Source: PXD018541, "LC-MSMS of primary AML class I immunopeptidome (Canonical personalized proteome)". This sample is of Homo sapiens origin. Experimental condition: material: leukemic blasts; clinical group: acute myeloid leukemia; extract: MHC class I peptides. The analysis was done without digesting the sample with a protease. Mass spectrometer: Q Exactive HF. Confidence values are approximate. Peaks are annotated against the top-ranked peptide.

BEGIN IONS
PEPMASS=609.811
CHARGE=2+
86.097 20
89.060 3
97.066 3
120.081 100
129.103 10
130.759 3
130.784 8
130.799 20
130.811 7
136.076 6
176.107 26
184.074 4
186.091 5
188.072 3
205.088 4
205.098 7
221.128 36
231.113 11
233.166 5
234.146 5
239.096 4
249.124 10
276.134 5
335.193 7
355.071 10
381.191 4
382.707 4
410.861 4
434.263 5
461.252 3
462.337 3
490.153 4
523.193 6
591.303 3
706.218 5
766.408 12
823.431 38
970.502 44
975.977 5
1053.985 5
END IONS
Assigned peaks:
- 120.081: imm(F)
- 970.502: y9
- 823.431: y8
- 221.128: a2
- 766.408: y7
- 231.113: b2-H2O
- 249.124: b2
- 129.103: y1-H2O
- 335.193: y3
- 205.098: internal FG
- 276.134: internal FQ
- 434.263: y4
- 234.146: y2
Leading candidate: FTFGGFQVTSK (prob. 99%)
Mods: none
Molecular formula: C58H83N13O16
Cleavages seen: 6 of 10
Observed mass: 1217.607 Da
Residues the ladder does not order: F1-T2, G5-Q7, S10-K11